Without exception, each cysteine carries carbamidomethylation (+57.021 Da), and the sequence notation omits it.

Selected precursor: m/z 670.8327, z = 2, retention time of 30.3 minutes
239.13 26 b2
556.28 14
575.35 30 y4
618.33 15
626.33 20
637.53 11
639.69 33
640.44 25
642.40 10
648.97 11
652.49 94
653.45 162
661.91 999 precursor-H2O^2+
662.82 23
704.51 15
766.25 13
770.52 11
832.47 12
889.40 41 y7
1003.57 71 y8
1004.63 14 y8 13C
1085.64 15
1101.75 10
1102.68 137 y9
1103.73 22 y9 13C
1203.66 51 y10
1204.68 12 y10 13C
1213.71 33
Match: HTVNGQENLYR[Label:13C(6)15N(4)]
Certainty: 99%
Close rivals: -
Modified residues: a heavy SILAC label on R11; Molecular formula: C50[13C]6H87N15[15N]4O19; Theoretical neutral mass: 1339.6508 Da; Error: +0.0 ppm; Backbone bonds with an ion: 5 of 10; Organism: Staphylococcus aureus; Measured neutral mass: 1339.651 Da; Order not fixed by the main ion series: G5-E7, N8-R11

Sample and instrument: Biological source: Staphylococcus aureus subsp. aureus str. Newman. The proteins had been digested by trypsin. Peptides were fragmented with CID. Fragments were measured at unit resolution, so match them within 0.5 m/z.